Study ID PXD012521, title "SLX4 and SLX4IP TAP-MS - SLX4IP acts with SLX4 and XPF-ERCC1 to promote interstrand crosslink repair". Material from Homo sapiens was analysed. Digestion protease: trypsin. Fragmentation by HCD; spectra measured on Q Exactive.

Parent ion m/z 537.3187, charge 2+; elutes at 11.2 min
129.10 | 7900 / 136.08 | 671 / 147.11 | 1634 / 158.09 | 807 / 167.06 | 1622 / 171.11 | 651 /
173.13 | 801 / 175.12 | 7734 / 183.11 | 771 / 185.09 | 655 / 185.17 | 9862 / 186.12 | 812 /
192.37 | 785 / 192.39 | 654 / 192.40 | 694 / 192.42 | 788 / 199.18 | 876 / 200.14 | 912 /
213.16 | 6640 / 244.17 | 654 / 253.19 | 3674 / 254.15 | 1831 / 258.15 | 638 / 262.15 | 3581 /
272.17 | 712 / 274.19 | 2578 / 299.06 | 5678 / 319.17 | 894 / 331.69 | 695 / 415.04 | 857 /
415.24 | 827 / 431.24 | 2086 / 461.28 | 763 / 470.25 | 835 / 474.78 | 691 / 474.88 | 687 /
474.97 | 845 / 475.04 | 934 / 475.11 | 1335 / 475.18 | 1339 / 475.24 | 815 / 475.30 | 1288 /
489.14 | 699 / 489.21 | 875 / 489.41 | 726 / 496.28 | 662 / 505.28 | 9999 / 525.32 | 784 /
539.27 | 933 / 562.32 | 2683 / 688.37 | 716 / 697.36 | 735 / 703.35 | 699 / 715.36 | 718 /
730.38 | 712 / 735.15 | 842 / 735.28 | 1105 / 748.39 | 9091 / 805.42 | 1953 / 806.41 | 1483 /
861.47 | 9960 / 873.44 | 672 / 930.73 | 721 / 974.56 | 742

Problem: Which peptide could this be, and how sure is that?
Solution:
* VLLGETGKEK (very high, 99%)

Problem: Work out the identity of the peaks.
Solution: {"y1-H2O": 129.10, "y1": 147.11, "a2": 185.17, "b2": 213.16, "y2-H2O": 258.15, "y8++": 431.24, "y4": 461.28, "y5": 562.32, "y7-H2O": 730.38, "y7": 748.39, "y8": 861.47, "y9": 974.56}

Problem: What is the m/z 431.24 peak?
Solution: The peak at m/z 431.24 belongs to y8++, i.e. the last 8 residues (LGETGKEK), charge 2+.